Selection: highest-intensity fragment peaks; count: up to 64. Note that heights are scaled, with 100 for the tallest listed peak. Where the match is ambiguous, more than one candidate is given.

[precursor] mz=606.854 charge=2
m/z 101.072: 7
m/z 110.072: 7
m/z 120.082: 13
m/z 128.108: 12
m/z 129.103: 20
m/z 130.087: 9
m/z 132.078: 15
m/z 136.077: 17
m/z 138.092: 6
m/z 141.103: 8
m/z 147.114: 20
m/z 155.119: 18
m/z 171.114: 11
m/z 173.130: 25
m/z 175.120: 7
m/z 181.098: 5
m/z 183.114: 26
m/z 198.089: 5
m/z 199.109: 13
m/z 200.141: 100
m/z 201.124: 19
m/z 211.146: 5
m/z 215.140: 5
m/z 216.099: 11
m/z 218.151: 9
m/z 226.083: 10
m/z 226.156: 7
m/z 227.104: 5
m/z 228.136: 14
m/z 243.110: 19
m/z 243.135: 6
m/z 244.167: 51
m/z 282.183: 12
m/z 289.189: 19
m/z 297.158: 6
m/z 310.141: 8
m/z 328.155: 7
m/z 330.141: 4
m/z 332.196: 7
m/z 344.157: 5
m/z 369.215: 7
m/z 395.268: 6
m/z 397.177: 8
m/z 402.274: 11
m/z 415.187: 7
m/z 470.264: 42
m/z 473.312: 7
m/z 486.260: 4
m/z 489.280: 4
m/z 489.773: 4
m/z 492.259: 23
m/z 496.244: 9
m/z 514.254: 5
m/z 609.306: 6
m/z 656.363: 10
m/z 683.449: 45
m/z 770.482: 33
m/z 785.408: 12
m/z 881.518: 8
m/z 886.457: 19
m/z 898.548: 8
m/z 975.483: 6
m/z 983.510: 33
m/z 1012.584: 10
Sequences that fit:
* VTNQSPLAIAAK (very strong, 99%)
Calculated monoisotopic mass: 1211.6874 Da
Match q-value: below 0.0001
Species: Candida albicans
Fragment matches: 147.114: y1+ | 218.151: y2+ | 289.189: y3+ | 402.274: y4+ | 473.312: y5+ | 683.449: y7+ | 770.482: y8+ | 898.548: y9+ | 1012.584: y10+ | 201.124: b2+ | 129.103: y1-H2O+ | 130.087: y1-NH3+ | 200.141: y2-H2O+ | 881.518: y9-NH3+ | 183.114: b2-H2O+ | 297.158: b3-H2O+ | 609.306: b6-H2O+ | 173.130: a2+ | 282.183: PLA internal | 330.141: NQS internal | 344.157: TNQ internal | 369.215: SPLA internal | 395.268: PLAI internal | 101.072: imm(Q)
Probable co-eluting peptide: NLPTESVPEPK [z=2] - 228.136: b2+ | 244.167: y2+ | 470.264: y4+ | 656.363: y6+ | 785.408: y7+ | 886.457: y8+ | 983.510: y9+

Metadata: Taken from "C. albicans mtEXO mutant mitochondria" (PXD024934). This sample is of Candida albicans origin. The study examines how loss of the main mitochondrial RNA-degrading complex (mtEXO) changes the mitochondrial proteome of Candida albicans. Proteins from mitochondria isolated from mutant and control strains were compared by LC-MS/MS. Isolated mitochondria; filter-aided sample preparation with trypsin digestion on 30 kDa spin filters; LC-MS/MS on an LTQ Orbitrap Elite. The sample: material: isolated mitochondria; extract: FASP trypsin digest. Cleaved with trypsin. Peptides were fragmented with HCD and the spectra were recorded on LTQ Orbitrap Elite.